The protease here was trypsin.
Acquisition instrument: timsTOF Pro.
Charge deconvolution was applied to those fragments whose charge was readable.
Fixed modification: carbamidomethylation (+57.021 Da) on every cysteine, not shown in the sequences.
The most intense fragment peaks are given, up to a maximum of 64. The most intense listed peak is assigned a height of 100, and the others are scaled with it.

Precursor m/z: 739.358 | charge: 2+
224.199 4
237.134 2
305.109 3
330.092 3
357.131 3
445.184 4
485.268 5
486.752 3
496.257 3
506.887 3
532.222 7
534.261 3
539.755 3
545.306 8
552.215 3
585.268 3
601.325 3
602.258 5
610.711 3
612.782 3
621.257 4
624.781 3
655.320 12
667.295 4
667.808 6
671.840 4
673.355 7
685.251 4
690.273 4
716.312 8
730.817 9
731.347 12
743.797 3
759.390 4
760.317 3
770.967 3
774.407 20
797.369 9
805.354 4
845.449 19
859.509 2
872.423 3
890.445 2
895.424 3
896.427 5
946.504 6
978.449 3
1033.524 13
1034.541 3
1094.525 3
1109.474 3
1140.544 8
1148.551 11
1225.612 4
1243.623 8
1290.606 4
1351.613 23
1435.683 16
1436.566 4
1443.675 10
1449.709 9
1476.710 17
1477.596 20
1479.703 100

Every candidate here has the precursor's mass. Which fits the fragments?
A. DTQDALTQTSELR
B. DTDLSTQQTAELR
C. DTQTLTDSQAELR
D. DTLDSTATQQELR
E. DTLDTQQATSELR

D: DTLDSTATQQELR.

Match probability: 0.99
Annotation:
545.306  y4+
673.355  y5+
774.407  y6+
845.449  y7+
946.504  y8+
1033.524  y9+
1148.551  y10+
532.222  b5+
805.354  b8+
1243.623  y11-H2O+